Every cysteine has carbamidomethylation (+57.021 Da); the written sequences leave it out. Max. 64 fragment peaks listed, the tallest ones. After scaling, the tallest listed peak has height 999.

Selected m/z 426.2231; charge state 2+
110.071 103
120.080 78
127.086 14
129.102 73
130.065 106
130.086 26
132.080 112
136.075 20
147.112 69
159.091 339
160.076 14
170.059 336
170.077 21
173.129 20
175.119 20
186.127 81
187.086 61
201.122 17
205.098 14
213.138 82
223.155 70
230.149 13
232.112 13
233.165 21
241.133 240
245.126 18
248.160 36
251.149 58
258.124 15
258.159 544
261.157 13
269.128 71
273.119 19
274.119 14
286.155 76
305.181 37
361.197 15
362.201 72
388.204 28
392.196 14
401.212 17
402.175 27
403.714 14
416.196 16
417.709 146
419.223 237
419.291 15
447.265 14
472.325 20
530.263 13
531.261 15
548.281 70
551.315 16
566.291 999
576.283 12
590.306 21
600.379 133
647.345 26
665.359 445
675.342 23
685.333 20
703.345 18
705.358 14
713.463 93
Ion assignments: 147.112 = y1; 248.160 = y2; 305.181 = y3; 362.201 = y4; 419.223 = y5; 566.291 = y6; 665.359 = y7; 286.155 = b2; 129.102 = y1-H2O; 130.086 = y1-NH3; 230.149 = y2-H2O; 401.212 = y5-H2O; 548.281 = y6-H2O; 647.345 = y7-H2O; 258.159 = a2; 417.709 = parent-NH3 2+; 205.098 = internal FG; 273.119 = internal GGGT; 120.080 = immonium F; 159.091 = immonium W
Best match: WVFGGGTK (confidence 99%)
Monoisotopic mass: 850.4337 Da
Explained intensity: 62%
Cleavages seen: 7 of 7
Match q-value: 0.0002
Order taken from the database: none

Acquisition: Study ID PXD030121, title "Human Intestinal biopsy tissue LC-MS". The sample was prepared from Homo sapiens. Conditions of this sample: material: colon biopsy tissue; clinical group: severe ulcerative colitis; treatment: none (no infliximab history). The enzyme used for digestion was trypsin. Spectra were recorded on Orbitrap Exploris 480 using HCD fragmentation.